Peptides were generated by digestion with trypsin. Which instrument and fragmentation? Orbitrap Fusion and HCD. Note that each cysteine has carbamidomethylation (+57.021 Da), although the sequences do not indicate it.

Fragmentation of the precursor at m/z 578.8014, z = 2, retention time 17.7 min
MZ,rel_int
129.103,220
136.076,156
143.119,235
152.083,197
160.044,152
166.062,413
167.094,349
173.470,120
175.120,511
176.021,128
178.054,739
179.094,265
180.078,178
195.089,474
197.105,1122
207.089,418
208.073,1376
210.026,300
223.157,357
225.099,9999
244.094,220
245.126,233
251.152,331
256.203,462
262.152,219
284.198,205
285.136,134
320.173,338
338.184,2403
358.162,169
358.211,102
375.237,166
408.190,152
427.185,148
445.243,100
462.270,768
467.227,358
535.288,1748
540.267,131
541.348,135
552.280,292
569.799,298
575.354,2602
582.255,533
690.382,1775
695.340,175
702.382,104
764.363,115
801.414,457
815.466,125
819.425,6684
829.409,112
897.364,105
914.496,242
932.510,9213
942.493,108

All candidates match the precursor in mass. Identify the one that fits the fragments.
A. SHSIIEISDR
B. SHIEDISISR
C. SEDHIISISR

The answer is B.

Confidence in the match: near certain, 99%
Identified fragments:
- y1, 175.120
- a2, 197.105
- b2-H2O, 207.089
- int. HI-CO, 223.157
- b2, 225.099
- y2-NH3, 245.126
- int. HI, 251.152
- y2, 262.152
- b3-H2O, 320.173
- b3, 338.184
- int. IED, 358.162
- y3-NH3, 358.211
- y3, 375.237
- y4-NH3, 445.243
- y4, 462.270
- b4, 467.227
- y9++, 535.288
- precursor-H2O++, 569.799
- y5, 575.354
- b5, 582.255
- y6, 690.382
- b6, 695.340
- b7-H2O, 764.363
- y7-H2O, 801.414
- y7, 819.425
- y8-H2O, 914.496
- y8, 932.510